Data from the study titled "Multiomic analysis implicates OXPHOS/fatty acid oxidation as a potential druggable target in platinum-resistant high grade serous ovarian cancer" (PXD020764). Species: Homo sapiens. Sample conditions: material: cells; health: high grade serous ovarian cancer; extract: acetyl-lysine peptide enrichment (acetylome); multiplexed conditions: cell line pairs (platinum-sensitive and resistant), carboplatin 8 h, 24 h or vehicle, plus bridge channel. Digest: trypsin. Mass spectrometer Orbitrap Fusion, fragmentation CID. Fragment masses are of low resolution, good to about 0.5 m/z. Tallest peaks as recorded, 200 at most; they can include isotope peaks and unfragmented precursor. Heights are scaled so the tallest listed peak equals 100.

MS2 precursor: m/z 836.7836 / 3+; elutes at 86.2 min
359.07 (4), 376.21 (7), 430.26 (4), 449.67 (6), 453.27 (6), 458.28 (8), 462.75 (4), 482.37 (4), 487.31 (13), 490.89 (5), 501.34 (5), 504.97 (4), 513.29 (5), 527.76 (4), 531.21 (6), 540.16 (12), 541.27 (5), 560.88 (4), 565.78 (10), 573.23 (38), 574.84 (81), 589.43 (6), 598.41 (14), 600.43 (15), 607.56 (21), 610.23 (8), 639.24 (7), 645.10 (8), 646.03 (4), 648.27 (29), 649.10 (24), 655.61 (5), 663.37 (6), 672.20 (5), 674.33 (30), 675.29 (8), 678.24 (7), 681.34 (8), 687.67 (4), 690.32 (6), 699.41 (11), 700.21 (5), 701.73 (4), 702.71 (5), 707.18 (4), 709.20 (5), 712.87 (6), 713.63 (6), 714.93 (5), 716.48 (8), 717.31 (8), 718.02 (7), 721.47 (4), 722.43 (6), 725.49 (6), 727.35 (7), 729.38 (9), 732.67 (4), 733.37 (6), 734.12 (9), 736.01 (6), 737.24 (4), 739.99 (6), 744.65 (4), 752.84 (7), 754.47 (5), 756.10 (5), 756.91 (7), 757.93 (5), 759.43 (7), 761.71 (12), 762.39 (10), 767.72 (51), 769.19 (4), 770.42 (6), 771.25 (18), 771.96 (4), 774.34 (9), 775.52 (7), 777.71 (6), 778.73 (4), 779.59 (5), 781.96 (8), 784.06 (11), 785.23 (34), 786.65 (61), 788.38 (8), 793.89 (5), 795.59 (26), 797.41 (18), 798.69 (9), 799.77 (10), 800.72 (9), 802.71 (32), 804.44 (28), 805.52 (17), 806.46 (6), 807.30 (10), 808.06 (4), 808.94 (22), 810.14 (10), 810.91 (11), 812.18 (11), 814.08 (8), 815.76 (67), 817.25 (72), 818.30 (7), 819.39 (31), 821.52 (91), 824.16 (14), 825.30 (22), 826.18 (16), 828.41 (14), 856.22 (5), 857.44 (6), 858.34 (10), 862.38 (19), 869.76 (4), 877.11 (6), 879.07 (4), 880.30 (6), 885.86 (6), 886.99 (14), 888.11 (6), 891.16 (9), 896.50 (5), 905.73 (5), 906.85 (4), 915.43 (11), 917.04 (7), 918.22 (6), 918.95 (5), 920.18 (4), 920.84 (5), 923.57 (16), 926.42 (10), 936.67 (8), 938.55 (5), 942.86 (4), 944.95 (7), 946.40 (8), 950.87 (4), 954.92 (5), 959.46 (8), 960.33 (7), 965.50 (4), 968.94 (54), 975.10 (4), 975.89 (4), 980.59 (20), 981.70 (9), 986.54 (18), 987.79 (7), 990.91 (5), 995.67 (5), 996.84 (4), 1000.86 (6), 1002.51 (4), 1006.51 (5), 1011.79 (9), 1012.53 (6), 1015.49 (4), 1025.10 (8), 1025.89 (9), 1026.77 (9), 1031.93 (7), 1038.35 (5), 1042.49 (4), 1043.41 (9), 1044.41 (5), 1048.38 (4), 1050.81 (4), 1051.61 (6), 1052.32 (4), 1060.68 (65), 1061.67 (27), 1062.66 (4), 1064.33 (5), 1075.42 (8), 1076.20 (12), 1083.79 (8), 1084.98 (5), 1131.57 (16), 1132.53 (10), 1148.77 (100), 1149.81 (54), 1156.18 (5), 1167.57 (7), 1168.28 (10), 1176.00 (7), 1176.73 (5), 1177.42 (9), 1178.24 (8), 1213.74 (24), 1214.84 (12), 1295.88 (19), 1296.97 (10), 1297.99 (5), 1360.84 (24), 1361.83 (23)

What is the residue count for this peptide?
22 residues in total.

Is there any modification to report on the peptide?
Yes. The peptide carries the following: a TMT 6/10/11-plex tag on the N-terminus and acetylation on K10.

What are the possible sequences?
(+229.16)-LDDTPSGAGK(+42.01)FPAGHSVIQLAR (confidence 0.99)

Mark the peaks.
1148.77 -> y11; 574.84 -> y11²⁺; 786.65 -> y7; 968.94 -> y19²⁺; 1149.81 -> y11 iso1; 573.23 -> b3; 674.33 -> b4; 1213.74 -> b10; 1360.84 -> b11; 1361.83 -> b11 iso1; 607.56 -> b10²⁺; 980.59 -> y9; 1295.88 -> y12; 862.38 -> b15²⁺; 986.54 -> b8; 923.57 -> y8; 600.43 -> y5; 487.31 -> y4; 1214.84 -> b10 iso1; 699.41 -> y6; 915.43 -> b7; 762.39 -> y14²⁺; 858.34 -> b6; 1296.97 -> y12 iso1; 729.38 -> b12²⁺; 981.70 -> y9 iso1; 1011.79 -> b18²⁺; 675.29 -> b4 iso1; 1051.61 -> y10; 700.21 -> y6 iso1

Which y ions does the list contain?
y4, y5, y6, y7, y8, y9, y10, y11, y12, y14 and y19.